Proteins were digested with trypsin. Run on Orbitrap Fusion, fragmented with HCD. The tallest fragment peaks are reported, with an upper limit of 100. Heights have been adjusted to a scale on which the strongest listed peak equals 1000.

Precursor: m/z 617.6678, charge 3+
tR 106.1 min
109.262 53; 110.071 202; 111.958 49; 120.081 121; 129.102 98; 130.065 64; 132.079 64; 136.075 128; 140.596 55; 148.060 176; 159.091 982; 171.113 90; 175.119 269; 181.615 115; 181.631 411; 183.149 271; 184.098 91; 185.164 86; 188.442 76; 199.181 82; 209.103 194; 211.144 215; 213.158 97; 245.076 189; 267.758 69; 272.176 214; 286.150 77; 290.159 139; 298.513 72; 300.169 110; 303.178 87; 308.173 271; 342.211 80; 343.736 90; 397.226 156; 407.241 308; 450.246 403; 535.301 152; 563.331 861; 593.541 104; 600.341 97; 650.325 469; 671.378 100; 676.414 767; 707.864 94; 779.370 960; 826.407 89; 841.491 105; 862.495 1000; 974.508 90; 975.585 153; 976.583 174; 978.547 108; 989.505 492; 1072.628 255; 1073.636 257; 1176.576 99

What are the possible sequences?
HAVVQDEPLWIIFQR
P(correct): 99%

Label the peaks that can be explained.
175.12 = y1, 303.18 = y2, 450.25 = y3, 563.33 = y4, 676.41 = y5, 862.50 = y6, 975.59 = y7, 1072.63 = y8, 209.10 = b2, 308.17 = b3, 407.24 = b4, 535.30 = b5, 650.33 = b6, 779.37 = b7, 989.51 = b9, 286.15 = y2-17, 290.16 = b3-18, 171.11 = internal AV, 183.15 = internal PL-28, 211.14 = internal PL, 245.08 = internal DE, 272.18 = internal LW-28, 300.17 = internal LW, 397.23 = internal PLW, 110.07 = Imm-H, 120.08 = Imm-F, 159.09 = Imm-W, 976.58 = y7 13C, 1073.64 = y8 13C

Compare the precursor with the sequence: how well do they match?
The computed m/z is 617.6686; the error is therefore -1.3 ppm.